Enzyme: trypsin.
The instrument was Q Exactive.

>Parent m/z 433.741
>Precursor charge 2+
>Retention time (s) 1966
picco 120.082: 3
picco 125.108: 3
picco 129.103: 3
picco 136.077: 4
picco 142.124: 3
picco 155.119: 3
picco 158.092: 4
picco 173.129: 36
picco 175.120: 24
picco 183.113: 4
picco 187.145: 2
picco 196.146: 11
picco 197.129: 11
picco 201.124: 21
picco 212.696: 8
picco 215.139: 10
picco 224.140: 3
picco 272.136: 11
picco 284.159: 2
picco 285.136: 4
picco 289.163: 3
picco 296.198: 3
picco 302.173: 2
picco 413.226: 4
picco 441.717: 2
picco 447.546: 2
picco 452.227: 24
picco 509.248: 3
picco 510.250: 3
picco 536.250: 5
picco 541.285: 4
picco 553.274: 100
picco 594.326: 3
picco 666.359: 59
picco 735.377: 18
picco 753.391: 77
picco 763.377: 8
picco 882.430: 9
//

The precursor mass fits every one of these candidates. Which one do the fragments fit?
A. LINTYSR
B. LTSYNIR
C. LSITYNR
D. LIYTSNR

C, that is, LSITYNR. Matched b and y ions: 2 for A, 4 for B, 7 for C and 3 for D.

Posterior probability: 99%
Fragment annotation: 175.120 is y1 | 289.163 is y2 | 452.227 is y3 | 553.274 is y4 | 666.359 is y5 | 753.391 is y6 | 201.124 is b2 | 158.092 is y1-NH3 | 272.136 is y2-NH3 | 536.250 is y4-NH3 | 735.377 is y6-H2O | 183.113 is b2-H2O | 296.198 is b3-H2O | 173.129 is a2 | 187.145 is IT-CO internal | 197.129 is IT-H2O internal | 215.139 is IT internal | 284.159 is SIT-H2O internal | 302.173 is SIT internal | 136.077 is Imm-Y